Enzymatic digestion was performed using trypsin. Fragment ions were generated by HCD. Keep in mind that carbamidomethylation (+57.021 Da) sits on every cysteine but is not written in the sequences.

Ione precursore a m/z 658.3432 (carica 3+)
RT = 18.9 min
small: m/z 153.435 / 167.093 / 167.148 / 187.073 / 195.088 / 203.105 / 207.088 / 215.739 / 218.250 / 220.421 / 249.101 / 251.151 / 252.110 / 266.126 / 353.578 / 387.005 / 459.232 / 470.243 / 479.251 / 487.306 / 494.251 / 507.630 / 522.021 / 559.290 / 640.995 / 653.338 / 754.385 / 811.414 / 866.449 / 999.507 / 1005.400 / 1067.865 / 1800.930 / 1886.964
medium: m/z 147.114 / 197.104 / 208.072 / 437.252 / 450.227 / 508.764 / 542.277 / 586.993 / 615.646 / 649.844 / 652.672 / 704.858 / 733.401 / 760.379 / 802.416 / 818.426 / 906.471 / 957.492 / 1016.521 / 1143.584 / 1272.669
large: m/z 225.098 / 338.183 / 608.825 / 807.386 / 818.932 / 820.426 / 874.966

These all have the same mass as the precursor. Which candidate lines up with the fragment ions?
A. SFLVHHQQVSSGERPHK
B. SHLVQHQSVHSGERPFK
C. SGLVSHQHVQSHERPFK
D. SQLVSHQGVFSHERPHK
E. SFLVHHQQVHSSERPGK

Result: B, SHLVQHQSVHSGERPFK. Ion matches (b and y): 1 for A, 15 for B, 1 for C, 2 for D and 1 for E.

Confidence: 0.99
Labelled peaks: 147.114 = y1, 733.401 = y6, 820.426 = y7, 957.492 = y8, 479.251 = y8^2, 1143.584 = y10, 704.858 = y12^2, 818.426 = y14^2, 874.966 = y15^2, 225.098 = b2, 338.183 = b3, 437.252 = b4, 459.232 = b8^2, 1016.521 = b9, 508.764 = b9^2, 802.416 = y7-18, 470.243 = y8-18^2, 760.379 = y13-17^2, 866.449 = y15-17^2, 207.088 = b2-18, 450.227 = b8-18^2, 999.507 = b9-17, 197.104 = a2, 652.672 = parent-17^3, 187.073 = int(GE), 251.151 = int(HL), 266.126 = int(QH), 818.932 = y14^2 iso1